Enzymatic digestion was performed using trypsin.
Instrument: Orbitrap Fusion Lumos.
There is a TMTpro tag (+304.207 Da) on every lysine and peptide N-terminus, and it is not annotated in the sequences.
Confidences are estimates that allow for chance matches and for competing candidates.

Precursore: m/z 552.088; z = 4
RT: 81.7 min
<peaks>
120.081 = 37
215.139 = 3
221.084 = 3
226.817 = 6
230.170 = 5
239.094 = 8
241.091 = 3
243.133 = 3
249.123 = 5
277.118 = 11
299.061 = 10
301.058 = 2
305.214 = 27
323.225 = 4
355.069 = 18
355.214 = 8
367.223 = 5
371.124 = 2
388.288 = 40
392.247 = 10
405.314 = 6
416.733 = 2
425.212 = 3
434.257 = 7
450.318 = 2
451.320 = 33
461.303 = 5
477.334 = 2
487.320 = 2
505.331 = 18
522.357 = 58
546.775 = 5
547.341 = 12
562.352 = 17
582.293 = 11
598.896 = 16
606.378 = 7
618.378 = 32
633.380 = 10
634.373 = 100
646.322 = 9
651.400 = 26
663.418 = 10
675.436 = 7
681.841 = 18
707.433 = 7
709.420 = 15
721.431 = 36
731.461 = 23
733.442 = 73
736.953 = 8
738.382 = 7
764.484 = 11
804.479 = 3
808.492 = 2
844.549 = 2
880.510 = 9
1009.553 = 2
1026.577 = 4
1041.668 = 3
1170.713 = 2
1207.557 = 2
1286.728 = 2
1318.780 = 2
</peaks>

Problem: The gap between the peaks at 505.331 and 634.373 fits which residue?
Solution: The observed gap, 129.042, agrees with the residue mass of glutamate (E), 129.043.

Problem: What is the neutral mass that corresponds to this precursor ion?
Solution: Subtract 1.00728 from the m/z and multiply the result by 4: 2204.323 Da.

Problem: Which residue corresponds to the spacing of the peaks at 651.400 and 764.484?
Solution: Peak-to-peak difference 113.084; matches leucine or isoleucine (L/I), residue mass 113.084.

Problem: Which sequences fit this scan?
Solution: SLEVFEKLEAK - 0.99

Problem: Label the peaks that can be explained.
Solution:
Imm-F	120.081
int LE-CO	215.139
int LE	243.133
int FE-CO	249.123
int FE	277.118
tag ion	305.214
b1	392.247
y1	451.320
a2	477.334
b2-H2O	487.320
b2	505.331
y2	522.357
int EK	562.352
y5^2+	598.896
a3	606.378
b3	634.373
y3	651.400
y6^2+	663.418
int EKL	675.436
int FEK	709.420
b7^2+	721.431
b4	733.442
y7^2+	736.953
y4	764.484
int EKLE	804.479
int VFEK	808.492
b5	880.510
b6	1009.553

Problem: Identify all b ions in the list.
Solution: b1, b2, b3, b4, b5, b6 and b7.

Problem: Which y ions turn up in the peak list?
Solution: y1, y2, y3, y4, y5, y6 and y7.

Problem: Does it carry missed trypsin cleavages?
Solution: 1 left uncut: after K7.

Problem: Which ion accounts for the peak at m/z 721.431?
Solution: At m/z 721.431 the ion is b7^2+, which denotes the first 7 residues (SLEVFEK), charge 2+.